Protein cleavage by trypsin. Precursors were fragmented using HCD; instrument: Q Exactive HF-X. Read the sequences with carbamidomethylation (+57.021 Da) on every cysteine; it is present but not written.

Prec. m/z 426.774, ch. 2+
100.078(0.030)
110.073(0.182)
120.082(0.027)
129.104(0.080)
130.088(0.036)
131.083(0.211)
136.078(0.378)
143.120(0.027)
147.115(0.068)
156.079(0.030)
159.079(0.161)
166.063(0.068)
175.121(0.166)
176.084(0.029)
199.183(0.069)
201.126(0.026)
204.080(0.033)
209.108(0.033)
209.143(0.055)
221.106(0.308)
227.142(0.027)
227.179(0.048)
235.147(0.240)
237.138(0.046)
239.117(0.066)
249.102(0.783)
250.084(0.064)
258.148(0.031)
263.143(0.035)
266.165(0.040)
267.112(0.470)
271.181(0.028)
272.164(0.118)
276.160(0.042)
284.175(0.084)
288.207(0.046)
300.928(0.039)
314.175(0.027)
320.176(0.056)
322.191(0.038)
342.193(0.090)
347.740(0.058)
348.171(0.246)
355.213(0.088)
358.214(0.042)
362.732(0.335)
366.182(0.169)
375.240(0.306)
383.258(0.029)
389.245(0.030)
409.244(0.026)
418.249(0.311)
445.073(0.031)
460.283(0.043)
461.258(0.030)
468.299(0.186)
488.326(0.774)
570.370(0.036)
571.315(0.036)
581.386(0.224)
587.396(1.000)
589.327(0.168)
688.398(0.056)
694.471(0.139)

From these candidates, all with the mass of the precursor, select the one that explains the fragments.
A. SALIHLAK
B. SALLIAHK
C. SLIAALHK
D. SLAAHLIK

Final answer: B, SALLIAHK.

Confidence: high, 99%
Peak identities: 147.115 y1; 284.175 y2; 355.213 y3; 468.299 y4; 581.386 y5; 694.471 y6; 347.740 y6^2; 383.258 y7^2; 159.079 b2; 272.164 b3; 129.104 y1-18; 130.088 y1-17; 266.165 y2-18; 131.083 a2; 322.191 internal IAH; 110.073 imm H
Likely co-fragmented peptide: EHVLSLR [z=2] - 175.121 y1; 267.112 b2; 288.207 y2; 366.182 b3; 375.240 y3; 488.326 y4; 587.396 y5